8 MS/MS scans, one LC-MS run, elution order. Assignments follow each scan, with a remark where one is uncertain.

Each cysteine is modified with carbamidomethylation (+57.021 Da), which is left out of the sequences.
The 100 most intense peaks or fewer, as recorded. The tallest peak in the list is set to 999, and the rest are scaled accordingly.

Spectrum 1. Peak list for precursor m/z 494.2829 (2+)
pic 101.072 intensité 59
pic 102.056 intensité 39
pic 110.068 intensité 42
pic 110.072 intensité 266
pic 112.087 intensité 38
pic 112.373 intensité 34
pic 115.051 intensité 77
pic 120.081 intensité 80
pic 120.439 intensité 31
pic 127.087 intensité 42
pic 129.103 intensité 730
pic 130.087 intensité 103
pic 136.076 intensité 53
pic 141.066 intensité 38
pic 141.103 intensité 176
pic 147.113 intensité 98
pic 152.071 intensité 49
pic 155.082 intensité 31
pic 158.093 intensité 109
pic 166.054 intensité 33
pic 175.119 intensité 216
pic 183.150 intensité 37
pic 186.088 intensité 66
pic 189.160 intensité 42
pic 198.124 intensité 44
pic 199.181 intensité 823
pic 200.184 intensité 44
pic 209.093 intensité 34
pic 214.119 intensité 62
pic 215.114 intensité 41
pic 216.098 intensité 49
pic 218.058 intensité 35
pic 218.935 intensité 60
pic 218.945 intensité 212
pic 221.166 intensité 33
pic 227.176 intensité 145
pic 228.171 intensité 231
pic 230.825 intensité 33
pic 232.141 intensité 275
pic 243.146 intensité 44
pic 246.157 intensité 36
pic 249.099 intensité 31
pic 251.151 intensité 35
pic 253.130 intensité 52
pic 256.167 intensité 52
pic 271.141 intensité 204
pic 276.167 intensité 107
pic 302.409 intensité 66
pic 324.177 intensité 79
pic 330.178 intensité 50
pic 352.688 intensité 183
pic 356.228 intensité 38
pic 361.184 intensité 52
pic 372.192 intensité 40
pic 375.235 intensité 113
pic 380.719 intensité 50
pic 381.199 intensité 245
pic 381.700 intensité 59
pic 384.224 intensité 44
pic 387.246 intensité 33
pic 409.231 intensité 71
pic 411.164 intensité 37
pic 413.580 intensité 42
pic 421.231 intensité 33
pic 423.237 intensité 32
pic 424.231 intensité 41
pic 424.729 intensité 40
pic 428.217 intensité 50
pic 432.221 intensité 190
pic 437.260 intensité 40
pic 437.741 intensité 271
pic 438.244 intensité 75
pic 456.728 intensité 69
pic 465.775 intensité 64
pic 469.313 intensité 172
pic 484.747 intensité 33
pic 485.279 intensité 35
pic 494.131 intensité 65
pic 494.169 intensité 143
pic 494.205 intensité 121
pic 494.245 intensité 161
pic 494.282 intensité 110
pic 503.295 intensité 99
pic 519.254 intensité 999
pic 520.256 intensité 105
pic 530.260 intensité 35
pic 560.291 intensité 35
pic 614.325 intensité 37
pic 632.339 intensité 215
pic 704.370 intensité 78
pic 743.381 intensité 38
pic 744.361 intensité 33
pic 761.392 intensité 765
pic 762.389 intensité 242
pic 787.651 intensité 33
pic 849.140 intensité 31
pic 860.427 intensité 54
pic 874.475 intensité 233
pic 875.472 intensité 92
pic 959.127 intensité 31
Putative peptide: ILK(gg)SAEGR - 99%
What each peak is: [(102.056, "Imm-E"), (112.087, "Imm-R-NH3"), (158.093, "y(1)-NH3"), (175.119, "y(1)"), (199.181, "a(2)"), (200.184, "a(2) iso1"), (215.114, "y(2)-NH3"), (227.176, "b(2)"), (232.141, "y(2)"), (330.178, "internal-K(gg)S"), (356.228, "internal-LK(gg)"), (361.184, "y(3)"), (372.192, "y(6)-H2O++"), (381.199, "y(6)++"), (381.700, "y(6)++ iso1"), (432.221, "y(4)"), (437.741, "y(7)++"), (438.244, "y(7)++ iso1"), (469.313, "b(3)"), (485.279, "p-H2O++"), (494.282, "p++"), (519.254, "y(5)"), (520.256, "y(5) iso1"), (530.260, "internal-K(gg)SAE"), (743.381, "y(6)-H2O"), (744.361, "y(6)-NH3"), (761.392, "y(6)"), (762.389, "y(6) iso1"), (874.475, "y(7)"), (875.472, "y(7) iso1")]

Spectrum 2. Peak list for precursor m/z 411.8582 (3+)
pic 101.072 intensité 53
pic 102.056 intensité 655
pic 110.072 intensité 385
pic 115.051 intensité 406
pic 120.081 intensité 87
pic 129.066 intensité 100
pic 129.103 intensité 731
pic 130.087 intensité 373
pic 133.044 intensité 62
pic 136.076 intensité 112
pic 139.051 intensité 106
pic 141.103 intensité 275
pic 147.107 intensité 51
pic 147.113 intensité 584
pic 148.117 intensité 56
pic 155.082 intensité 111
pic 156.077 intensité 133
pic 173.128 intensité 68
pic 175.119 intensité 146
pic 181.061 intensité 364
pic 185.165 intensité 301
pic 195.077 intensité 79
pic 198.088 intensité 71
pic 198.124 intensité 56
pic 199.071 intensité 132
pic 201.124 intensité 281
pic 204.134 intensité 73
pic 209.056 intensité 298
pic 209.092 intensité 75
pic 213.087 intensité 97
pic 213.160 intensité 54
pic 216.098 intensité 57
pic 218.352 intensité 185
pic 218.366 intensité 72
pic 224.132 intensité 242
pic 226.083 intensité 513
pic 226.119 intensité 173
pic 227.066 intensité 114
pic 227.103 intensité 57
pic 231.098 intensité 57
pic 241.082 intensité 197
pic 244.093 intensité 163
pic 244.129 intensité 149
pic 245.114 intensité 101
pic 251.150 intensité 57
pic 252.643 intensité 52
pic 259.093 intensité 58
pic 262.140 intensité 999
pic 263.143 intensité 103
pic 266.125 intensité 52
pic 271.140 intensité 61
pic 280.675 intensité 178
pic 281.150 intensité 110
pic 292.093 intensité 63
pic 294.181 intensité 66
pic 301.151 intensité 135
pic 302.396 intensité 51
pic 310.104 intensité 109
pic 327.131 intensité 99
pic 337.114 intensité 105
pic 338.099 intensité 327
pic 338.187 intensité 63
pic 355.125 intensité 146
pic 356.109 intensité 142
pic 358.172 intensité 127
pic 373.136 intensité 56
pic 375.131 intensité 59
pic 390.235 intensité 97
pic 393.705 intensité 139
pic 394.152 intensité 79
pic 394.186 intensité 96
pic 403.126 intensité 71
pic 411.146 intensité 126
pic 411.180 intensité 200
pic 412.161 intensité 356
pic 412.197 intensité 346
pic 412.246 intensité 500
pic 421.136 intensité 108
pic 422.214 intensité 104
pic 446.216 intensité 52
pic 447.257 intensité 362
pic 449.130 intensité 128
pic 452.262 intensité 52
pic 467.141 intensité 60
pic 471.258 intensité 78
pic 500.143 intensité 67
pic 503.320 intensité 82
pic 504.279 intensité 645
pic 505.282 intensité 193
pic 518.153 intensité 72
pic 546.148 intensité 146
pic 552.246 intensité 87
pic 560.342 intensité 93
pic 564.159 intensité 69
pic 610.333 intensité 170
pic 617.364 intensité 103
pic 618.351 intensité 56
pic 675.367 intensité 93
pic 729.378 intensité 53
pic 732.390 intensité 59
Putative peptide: ENEEDLK(gg)DK - 98%
What each peak is: [(102.056, "a(1)"), (129.103, "y(1)-H2O"), (130.087, "y(1)-NH3"), (147.113, "y(1)"), (148.117, "y(1) iso1"), (216.098, "a(2)"), (226.083, "b(2)-H2O"), (227.066, "b(2)-NH3"), (244.093, "b(2)"), (244.129, "y(2)-H2O"), (245.114, "y(2)-NH3"), (252.643, "y(3)++"), (262.140, "y(2)"), (263.143, "y(2) iso1"), (355.125, "b(3)-H2O"), (356.109, "b(3)-NH3"), (373.136, "b(3)"), (422.214, "y(6)-H2O++"), (471.258, "internal-DLK(gg)"), (504.279, "y(3)"), (505.282, "y(3) iso1"), (617.364, "y(4)"), (732.390, "y(5)")]

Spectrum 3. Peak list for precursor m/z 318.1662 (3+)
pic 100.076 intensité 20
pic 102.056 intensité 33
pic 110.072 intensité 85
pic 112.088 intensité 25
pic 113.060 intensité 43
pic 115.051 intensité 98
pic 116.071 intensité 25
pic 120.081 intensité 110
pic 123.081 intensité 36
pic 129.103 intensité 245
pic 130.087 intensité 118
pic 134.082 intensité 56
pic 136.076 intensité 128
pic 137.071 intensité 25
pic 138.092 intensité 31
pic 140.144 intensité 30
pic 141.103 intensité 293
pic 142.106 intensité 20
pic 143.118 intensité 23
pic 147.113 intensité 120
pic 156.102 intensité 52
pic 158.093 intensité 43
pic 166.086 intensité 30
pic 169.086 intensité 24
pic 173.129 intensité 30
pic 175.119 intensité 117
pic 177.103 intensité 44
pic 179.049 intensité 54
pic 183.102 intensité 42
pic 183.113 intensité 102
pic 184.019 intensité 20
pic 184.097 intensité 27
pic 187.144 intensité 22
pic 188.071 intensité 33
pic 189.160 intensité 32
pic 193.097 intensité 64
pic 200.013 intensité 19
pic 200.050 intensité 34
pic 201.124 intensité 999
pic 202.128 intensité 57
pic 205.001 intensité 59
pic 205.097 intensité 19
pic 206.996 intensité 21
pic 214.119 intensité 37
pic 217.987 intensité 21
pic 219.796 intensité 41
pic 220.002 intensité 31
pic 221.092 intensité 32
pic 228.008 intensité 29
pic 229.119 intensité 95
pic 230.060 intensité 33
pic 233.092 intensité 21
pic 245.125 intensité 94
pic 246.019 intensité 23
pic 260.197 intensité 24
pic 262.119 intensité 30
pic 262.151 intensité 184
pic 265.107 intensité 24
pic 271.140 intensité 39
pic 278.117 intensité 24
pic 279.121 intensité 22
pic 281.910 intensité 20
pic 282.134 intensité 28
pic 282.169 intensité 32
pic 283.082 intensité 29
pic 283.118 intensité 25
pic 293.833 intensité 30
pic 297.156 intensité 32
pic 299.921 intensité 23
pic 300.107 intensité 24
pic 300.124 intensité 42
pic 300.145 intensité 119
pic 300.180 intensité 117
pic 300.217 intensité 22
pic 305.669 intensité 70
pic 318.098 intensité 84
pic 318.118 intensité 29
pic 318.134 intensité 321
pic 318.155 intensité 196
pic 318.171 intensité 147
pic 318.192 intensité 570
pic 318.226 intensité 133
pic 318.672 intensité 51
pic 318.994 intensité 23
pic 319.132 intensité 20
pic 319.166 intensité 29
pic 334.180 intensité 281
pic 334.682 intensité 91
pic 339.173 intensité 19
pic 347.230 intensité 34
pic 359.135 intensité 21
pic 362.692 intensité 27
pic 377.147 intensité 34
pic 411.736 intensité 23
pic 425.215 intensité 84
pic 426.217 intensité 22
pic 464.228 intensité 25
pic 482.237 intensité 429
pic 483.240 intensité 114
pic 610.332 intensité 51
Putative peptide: DLK(gg)GYSR - 85%
What each peak is: [(112.088, "Imm-R-NH3"), (136.076, "Imm-Y"), (158.093, "y(1)-NH3"), (175.119, "y(1)"), (201.124, "a(2)"), (202.128, "a(2) iso1"), (229.119, "b(2)"), (245.125, "y(2)-NH3"), (262.151, "y(2)"), (362.692, "y(5)++"), (425.215, "y(3)"), (426.217, "y(3) iso1"), (464.228, "y(4)-H2O"), (482.237, "y(4)"), (483.240, "y(4) iso1")]

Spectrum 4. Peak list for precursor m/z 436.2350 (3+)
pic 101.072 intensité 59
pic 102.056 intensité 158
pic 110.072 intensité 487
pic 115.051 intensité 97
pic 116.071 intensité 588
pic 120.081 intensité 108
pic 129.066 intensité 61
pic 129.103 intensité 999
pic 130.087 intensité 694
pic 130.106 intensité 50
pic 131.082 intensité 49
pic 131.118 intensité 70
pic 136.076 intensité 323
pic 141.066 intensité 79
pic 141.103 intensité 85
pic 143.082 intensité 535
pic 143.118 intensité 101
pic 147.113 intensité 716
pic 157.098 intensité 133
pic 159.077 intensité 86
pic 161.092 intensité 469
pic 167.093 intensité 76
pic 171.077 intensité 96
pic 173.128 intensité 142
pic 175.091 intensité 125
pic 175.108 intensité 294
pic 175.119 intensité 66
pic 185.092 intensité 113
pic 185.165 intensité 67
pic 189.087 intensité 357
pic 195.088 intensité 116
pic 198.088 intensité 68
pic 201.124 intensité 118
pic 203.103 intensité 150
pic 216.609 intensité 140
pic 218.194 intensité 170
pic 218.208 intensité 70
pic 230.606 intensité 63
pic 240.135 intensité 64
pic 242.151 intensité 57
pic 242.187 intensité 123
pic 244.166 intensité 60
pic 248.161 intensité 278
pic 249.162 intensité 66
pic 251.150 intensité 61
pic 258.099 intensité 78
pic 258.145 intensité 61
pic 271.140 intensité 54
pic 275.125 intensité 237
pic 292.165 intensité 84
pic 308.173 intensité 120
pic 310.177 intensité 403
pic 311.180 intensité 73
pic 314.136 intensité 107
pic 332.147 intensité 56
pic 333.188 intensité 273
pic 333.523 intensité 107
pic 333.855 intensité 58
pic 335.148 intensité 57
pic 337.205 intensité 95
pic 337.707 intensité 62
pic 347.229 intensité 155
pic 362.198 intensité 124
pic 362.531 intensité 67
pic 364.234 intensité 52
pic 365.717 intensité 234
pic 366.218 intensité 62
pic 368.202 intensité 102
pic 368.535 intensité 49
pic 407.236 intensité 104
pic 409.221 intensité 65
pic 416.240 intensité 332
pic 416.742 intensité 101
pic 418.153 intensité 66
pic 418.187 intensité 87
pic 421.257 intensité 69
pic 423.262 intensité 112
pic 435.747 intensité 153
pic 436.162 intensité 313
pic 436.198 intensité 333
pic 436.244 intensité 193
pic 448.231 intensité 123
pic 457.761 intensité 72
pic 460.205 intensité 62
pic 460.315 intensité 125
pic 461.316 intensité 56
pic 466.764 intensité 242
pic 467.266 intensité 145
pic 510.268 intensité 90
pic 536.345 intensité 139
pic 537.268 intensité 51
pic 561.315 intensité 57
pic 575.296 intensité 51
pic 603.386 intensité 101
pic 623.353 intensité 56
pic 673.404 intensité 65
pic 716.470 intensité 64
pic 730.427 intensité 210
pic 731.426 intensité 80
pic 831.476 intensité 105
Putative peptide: none found

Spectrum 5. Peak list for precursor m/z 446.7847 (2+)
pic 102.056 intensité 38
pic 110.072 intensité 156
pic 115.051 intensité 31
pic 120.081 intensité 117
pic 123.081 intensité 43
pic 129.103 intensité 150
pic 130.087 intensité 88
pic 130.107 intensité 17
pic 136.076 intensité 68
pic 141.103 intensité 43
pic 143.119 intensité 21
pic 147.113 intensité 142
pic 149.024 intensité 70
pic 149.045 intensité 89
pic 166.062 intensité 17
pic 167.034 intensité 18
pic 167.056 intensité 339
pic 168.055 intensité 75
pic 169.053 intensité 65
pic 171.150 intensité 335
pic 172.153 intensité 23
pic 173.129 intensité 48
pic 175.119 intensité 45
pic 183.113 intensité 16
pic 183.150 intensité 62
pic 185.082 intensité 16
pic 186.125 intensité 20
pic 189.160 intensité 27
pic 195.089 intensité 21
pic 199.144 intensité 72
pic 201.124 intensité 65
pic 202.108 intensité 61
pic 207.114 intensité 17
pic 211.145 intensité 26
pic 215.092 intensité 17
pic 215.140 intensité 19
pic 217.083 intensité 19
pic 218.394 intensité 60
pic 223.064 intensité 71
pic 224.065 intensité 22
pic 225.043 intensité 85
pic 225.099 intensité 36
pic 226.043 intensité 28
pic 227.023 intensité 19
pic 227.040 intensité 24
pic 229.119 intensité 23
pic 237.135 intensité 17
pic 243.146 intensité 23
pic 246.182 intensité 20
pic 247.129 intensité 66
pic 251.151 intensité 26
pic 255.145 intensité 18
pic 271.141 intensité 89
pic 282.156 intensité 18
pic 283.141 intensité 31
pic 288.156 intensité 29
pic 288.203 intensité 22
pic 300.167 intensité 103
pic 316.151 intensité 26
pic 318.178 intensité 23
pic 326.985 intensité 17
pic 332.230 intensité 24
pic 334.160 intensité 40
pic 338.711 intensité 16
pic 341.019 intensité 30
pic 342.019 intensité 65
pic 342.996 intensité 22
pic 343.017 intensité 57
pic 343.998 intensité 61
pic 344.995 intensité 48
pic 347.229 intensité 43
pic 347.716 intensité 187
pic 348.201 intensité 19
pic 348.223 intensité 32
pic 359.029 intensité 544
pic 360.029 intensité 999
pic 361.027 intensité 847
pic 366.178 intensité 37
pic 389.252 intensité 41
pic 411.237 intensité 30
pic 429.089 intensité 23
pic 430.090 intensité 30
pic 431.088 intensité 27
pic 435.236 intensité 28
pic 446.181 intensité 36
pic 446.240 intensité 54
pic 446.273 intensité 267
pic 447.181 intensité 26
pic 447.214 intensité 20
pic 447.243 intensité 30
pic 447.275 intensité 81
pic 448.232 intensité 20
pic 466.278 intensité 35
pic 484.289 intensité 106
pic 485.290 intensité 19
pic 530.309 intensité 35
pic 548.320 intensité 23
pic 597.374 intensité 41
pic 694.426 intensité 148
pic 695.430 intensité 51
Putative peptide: VVPLHSLK - 95%
What each peak is: [(110.072, "Imm-H"), (129.103, "y(1)-H2O"), (130.087, "y(1)-NH3"), (130.107, "y(1)-H2O iso1"), (147.113, "y(1)"), (171.150, "a(2)"), (172.153, "a(2) iso1"), (199.144, "b(2)"), (338.711, "y(6)-H2O++"), (347.229, "y(3)"), (347.716, "y(6)++"), (466.278, "y(4)-H2O"), (484.289, "y(4)"), (485.290, "y(4) iso1"), (597.374, "y(5)"), (694.426, "y(6)"), (695.430, "y(6) iso1")]

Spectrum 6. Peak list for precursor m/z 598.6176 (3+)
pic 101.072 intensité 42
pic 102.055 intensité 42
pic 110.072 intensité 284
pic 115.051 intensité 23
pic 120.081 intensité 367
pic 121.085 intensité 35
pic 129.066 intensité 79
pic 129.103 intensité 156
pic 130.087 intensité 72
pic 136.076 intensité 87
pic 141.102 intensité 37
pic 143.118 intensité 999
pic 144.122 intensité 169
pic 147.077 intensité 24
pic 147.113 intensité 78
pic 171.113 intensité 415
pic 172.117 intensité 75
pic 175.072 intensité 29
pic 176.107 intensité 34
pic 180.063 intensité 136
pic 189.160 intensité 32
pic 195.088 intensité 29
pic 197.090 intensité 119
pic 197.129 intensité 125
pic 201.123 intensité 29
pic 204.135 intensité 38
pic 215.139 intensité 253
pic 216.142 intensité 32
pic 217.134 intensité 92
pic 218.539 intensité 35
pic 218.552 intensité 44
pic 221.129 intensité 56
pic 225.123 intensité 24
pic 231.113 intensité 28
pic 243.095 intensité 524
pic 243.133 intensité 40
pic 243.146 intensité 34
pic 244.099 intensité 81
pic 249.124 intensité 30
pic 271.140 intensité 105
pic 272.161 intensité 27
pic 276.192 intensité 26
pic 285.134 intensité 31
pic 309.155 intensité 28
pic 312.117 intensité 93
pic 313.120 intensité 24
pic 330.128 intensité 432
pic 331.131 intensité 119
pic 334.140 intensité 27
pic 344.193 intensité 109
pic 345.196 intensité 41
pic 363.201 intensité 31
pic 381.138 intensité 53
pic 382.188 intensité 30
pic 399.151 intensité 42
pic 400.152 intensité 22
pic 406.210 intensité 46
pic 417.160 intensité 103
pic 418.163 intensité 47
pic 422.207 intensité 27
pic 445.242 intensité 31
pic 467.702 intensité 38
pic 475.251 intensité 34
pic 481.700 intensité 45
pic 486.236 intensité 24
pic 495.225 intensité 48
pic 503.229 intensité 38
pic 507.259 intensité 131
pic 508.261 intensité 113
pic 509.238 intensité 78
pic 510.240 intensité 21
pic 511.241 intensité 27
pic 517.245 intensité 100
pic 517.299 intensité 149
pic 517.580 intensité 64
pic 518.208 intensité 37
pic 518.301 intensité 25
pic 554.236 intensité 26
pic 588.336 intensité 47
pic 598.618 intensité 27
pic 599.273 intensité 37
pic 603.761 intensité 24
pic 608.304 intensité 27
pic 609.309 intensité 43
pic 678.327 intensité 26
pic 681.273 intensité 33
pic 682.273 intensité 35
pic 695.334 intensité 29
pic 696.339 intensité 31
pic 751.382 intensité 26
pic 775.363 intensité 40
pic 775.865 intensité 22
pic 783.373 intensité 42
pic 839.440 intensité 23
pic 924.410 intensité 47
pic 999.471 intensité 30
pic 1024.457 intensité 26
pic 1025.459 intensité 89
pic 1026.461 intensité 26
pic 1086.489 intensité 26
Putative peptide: not identified

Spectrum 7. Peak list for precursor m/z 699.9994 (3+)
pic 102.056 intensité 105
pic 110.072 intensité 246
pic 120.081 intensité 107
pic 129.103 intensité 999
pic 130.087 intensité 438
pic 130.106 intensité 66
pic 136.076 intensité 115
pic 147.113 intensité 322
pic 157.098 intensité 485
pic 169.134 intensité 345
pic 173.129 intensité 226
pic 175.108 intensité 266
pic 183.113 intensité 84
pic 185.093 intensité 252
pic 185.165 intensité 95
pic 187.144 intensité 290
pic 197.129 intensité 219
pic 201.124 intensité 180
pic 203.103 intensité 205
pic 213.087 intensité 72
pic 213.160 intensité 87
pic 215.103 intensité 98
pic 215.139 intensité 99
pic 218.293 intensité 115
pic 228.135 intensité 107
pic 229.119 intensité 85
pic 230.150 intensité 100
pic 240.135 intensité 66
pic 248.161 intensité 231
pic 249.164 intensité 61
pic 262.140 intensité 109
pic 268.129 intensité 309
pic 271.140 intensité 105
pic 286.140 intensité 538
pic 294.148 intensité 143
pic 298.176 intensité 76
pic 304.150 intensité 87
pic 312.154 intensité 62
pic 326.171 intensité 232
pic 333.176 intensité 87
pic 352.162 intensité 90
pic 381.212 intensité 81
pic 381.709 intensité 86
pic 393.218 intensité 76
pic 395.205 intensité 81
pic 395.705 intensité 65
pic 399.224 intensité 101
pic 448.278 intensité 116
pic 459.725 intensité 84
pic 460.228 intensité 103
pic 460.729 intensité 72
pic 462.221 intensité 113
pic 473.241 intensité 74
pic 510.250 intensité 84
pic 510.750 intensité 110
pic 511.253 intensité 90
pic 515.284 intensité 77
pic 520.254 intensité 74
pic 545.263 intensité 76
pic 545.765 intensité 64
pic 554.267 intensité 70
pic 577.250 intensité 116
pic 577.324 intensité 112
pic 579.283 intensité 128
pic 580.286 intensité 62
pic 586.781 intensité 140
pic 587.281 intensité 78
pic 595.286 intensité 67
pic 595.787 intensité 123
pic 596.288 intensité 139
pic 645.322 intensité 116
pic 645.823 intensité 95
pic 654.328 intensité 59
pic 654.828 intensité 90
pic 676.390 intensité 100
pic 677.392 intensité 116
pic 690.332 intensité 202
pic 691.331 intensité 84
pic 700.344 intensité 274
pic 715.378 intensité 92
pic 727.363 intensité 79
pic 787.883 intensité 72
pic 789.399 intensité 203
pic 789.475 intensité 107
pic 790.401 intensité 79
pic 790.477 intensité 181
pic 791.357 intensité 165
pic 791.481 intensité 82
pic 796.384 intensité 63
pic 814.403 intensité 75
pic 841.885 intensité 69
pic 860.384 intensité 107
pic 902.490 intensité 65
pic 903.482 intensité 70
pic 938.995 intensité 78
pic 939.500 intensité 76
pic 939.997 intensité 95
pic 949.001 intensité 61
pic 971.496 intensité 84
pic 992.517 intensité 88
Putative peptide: no confident match

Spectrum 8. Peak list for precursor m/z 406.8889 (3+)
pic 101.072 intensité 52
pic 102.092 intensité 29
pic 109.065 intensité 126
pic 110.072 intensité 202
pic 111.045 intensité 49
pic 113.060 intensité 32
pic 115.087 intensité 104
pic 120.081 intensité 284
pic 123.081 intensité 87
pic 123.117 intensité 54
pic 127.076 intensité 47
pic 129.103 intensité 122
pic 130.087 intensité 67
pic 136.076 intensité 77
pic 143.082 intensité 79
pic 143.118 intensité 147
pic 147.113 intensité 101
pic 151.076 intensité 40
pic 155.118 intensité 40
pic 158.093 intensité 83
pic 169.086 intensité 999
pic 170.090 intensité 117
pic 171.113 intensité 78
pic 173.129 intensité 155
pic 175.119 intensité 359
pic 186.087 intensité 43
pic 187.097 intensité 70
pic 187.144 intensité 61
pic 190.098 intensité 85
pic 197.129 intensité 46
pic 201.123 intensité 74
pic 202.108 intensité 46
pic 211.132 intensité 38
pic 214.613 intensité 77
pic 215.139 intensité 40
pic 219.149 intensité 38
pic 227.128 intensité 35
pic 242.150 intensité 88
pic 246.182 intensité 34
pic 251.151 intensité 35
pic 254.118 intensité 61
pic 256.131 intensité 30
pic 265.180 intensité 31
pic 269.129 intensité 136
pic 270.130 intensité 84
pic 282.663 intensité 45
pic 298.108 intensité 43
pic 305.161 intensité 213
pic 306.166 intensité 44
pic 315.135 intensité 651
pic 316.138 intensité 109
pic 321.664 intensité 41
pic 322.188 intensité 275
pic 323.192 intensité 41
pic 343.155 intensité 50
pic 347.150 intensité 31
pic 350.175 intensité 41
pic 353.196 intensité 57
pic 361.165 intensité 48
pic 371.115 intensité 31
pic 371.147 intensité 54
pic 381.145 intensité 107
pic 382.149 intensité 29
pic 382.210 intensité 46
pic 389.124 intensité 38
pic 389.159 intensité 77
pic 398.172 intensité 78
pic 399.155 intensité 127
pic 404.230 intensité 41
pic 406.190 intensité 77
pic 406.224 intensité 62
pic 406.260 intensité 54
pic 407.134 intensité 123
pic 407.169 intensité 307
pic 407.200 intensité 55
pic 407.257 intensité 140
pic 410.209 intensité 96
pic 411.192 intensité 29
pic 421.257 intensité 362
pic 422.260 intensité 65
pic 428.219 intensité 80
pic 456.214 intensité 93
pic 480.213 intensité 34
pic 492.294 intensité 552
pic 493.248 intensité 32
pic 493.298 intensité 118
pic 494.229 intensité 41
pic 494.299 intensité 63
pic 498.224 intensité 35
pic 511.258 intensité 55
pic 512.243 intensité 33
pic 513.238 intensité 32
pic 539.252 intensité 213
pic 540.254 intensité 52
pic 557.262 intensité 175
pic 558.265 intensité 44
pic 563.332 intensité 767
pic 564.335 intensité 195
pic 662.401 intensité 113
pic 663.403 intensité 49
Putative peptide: none found

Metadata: The material is from Homo sapiens. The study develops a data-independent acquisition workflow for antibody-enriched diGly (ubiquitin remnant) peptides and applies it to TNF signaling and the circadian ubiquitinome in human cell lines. Conditions of this sample: strain: U2OS; material: cells; treatment: MG132 (proteasome inhibitor); dose: 10 µM; time: 4 h; medium: DMEM with 10% fetal bovine serum; extract: diGly (K-ε-GG) antibody enrichment; fraction: pool P1. The peptides result from digestion with trypsin. These are HCD spectra acquired on Q Exactive.